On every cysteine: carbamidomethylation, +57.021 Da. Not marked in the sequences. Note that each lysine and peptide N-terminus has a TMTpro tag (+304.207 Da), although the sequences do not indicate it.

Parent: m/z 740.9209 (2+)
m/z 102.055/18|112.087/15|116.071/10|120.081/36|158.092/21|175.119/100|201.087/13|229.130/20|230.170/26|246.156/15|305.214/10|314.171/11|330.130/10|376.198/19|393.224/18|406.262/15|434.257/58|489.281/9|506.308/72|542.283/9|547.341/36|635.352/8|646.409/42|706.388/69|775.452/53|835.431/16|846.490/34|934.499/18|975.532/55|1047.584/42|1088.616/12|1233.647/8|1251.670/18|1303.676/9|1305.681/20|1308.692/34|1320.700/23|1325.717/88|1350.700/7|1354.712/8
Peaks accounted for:
- y1, 175.12
- y2, 246.16
- y3, 393.22
- y4, 506.31
- y5, 635.35
- y6, 706.39
- y7, 835.43
- y8, 934.50
- y9, 1047.58
- b1, 434.26
- b2, 547.34
- b3, 646.41
- b4, 775.45
- b5, 846.49
- b6, 975.53
- b7, 1088.62
- y1-NH3, 158.09
- y2-NH3, 229.13
- y3-NH3, 376.20
- y4-NH3, 489.28
- a1, 406.26
- internal-EA, 201.09
- internal-AEL, 314.17
- internal-EAE, 330.13
- imm(E), 102.06
- imm(R-NH3), 112.09
- imm(F), 120.08
- tag ion, 305.21
Sequence: ELVEAELFAR (0.99)
Elemental formula: C61[13C]7H110N14[15N]2O20 | Monoisotopic mass: 1479.8258 Da | Error: +1.0 ppm | Bond coverage: 9 of 9 | Source protein: E3 ubiquitin-protein ligase RNF14 (RNF14, Q9UBS8) | Observed mass: 1479.827 Da | Order not fixed by the main ion series: none

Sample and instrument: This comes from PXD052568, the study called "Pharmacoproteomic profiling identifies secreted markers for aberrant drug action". Organism: Homo sapiens. Secretome or cell samples prepared by SP3 with trypsin/LysC digestion, TMT or TMTpro labelling, and high-pH reversed-phase fractionation. Nano-LC C18 (50 cm) separation, data-dependent HCD on Q Exactive or Orbitrap Fusion Lumos. The digesting enzyme was trypsin.